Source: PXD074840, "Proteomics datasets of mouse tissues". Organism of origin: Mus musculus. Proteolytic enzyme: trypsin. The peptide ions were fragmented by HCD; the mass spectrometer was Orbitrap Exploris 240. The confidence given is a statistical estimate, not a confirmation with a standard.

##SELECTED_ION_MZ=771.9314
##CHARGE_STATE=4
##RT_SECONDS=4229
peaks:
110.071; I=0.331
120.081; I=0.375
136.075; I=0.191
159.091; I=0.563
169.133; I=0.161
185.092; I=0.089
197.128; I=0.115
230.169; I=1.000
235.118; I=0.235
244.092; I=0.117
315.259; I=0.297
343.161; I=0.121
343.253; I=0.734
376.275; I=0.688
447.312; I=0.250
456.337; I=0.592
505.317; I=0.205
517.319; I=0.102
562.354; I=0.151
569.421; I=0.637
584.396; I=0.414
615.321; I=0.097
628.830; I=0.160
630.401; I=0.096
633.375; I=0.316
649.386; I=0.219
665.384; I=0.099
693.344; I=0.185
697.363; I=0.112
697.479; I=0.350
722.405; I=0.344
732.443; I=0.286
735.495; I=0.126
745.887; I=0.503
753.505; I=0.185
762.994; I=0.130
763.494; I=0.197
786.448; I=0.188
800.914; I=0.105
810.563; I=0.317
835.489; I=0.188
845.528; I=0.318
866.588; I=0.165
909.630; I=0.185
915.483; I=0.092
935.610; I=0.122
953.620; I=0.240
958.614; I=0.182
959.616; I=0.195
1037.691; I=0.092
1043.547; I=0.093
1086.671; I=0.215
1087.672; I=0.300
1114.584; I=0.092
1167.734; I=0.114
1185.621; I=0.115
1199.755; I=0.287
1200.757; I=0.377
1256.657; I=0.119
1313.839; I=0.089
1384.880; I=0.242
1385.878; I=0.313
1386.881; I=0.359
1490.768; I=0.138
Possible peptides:
- (+229.16)-ILIPSLSWGGEVIPHAAAQEHSWK(+229.16) [99%]
PTMs: a TMT 6/10/11-plex tag on the N-terminus and a TMT 6/10/11-plex tag on K24; Elemental formula: C138[13C]8H224N34[15N]2O37; Mass error: +0.1 ppm; Share of listed intensity explained: 51%; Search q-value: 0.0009; Source protein: Bile acid-CoA:amino acid N-acyltransferase (Baat, Q91X34); Measured neutral mass: 3083.696 Da
Fragment ions:
110.071	H immonium
159.091	W immonium
185.092	internal-PS
230.169	tag ion
235.118	internal-PH
244.092	internal-GGE
315.259	a1
343.161	internal-GGEV
343.253	b1
376.275	y1
456.337	b2
562.354	y2
569.421	b3
628.830	y9^2+
649.386	y3
697.363	y10^2+
735.495	b5-H2O
745.887	y11^2+
753.505	b5
786.448	y4
866.588	b6
915.483	y5
935.610	b7-H2O
953.620	b7
1043.547	y6
1114.584	y7
1185.621	y8
1256.657	y9
1490.768	y11